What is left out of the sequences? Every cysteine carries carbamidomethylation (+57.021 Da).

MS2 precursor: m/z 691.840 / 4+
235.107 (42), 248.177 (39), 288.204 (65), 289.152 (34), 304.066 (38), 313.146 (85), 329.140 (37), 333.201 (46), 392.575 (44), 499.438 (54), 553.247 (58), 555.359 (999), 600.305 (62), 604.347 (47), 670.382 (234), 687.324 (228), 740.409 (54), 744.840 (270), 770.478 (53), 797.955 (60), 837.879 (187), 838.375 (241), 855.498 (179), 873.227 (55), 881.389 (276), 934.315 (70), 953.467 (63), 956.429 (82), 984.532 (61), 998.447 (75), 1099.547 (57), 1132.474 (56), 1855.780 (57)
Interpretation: KKPSQLSSFSWDNCDEGKDPAVIR
Posterior probability: 90%
Modifications: only the fixed ones
Theoretical neutral mass: 2763.3286 Da
Share of listed intensity explained: 72%
Precursor neutral mass: 2763.331 Da
Residues whose order the peaks leave open: K1-S7, S8-F9, N13-D15, G17-K18, P20-V22, I23-R24
Peak annotations: y2 (288.204); y5 (555.359); y6 (670.382); y8 (855.498); y9 (984.532); y12^2 (687.324); y13^2 (744.840); y14^2 (837.879); y15^2 (881.389); y17^2 (998.447); b6-17^2 (333.201); int(SF) (235.107); y14^2 M+1 (838.375)

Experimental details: Sample origin: Homo sapiens. Peptide fragmentation: HCD.